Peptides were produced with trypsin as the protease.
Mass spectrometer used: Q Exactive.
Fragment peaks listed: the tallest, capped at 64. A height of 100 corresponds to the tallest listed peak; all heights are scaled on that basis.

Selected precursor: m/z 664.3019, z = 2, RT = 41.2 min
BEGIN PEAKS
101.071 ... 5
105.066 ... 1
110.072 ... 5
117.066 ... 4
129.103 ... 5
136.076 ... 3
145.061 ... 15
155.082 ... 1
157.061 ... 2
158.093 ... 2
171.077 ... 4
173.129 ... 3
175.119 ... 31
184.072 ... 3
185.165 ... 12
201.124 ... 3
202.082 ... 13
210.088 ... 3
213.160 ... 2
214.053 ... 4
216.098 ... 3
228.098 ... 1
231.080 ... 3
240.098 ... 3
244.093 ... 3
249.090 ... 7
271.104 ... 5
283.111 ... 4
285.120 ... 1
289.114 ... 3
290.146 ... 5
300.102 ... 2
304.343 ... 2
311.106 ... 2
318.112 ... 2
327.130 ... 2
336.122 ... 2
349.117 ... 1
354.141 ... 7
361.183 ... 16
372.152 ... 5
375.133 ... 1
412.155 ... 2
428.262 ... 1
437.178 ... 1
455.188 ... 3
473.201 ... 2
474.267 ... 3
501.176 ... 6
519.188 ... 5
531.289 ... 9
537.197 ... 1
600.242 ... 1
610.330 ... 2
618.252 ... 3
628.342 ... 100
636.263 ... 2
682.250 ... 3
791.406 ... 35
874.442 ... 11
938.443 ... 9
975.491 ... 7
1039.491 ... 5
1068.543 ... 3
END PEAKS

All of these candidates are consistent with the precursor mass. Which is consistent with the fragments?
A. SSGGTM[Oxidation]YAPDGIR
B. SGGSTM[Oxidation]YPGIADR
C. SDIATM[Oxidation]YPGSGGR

B.

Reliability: 99%
Ion assignments: 628.342 -> y6 | 791.406 -> y7 | 175.119 -> y1 | 361.183 -> y3 | 145.061 -> b2 | 202.082 -> b3 | 874.442 -> y8-CH4SO | 531.289 -> y5 | 938.443 -> y8 | 975.491 -> y9-CH4SO | 249.090 -> internal TM[Oxidation] | 372.152 -> b5-H2O | 519.188 -> b6-H2O | 271.104 -> b4-H2O | 1039.491 -> y9 | 290.146 -> y2 | 117.066 -> a2 | 283.111 -> internal M[Oxidation]Y-CO | 682.250 -> b7-H2O | 231.080 -> internal TM[Oxidation]-H2O | 184.072 -> b3-H2O | 474.267 -> y4 | 136.076 -> Imm-Y | 289.114 -> b4 | 311.106 -> internal M[Oxidation]Y | 610.330 -> y6-H2O | 636.263 -> b7-CH4SO | 336.122 -> internal STM[Oxidation] | 158.093 -> y1-NH3 | 318.112 -> internal STM[Oxidation]-H2O | 412.155 -> internal TM[Oxidation]Y | 473.201 -> b6-CH4SO | 537.197 -> b6 | 155.082 -> internal PG